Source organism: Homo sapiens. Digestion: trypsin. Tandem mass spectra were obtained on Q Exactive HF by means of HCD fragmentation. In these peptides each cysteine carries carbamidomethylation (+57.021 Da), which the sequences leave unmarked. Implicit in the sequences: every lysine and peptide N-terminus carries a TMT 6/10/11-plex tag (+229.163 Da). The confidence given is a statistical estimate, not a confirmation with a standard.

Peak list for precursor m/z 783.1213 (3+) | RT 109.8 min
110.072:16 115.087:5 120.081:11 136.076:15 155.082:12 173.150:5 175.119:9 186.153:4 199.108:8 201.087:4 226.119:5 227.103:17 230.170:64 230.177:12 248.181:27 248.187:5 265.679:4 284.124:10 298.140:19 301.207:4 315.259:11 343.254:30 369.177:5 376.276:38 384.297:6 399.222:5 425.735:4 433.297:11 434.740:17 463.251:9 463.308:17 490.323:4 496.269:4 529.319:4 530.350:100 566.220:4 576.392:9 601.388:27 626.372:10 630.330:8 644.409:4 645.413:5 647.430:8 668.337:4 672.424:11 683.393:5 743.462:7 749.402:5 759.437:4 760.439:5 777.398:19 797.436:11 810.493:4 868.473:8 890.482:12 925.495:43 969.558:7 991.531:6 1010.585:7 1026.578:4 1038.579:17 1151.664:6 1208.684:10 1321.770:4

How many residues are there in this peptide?
21 residues.

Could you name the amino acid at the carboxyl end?
K = lysine.

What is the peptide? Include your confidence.
LPGEGNAGLLGLGPEAAAPGK
Chance of being right: 0.99

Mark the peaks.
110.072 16 ?
115.087 5 ?
120.081 11 ?
136.076 15 ?
155.082 12 internal PG
173.150 5 ?
175.119 9 ?
186.153 4 ?
199.108 8 internal PE-CO
201.087 4 internal EA
226.119 5 internal APG
227.103 17 internal PE
230.170 64 cleaved tag
230.177 12 ?
248.181 27 ?
248.187 5 ?
265.679 4 y3(2+)
284.124 10 internal PGE
298.140 19 internal PEA
301.207 4 ?
315.259 11 a1
343.254 30 b1
369.177 5 internal PEAA
376.276 38 y1
384.297 6 ?
399.222 5 ?
425.735 4 ?
433.297 11 y2
434.740 17 ?
463.251 9 ?
463.308 17 ?
490.323 4 ?
496.269 4 ?
529.319 4 ?
530.350 100 y3
566.220 4 ?
576.392 9 ?
601.388 27 y4
626.372 10 b4
630.330 8 ?
644.409 4 ?
645.413 5 ?
647.430 8 ?
668.337 4 ?
672.424 11 y5
683.393 5 b5
743.462 7 y6
749.402 5 ?
759.437 4 ?
760.439 5 ?
777.398 19 ?
797.436 11 b6
810.493 4 ?
868.473 8 b7
890.482 12 ?
925.495 43 b8
969.558 7 y8
991.531 6 ?
1010.585 7 a9
1026.578 4 y9
1038.579 17 b9
1151.664 6 b10
1208.684 10 b11
1321.770 4 b12

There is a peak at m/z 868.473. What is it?
m/z 868.473 is labelled b7, which refers to the first 7 residues (LPGEGNA), charge 1+.

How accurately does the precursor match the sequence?
Using the theoretical m/z of 783.1177, one obtains an error of +4.6 ppm.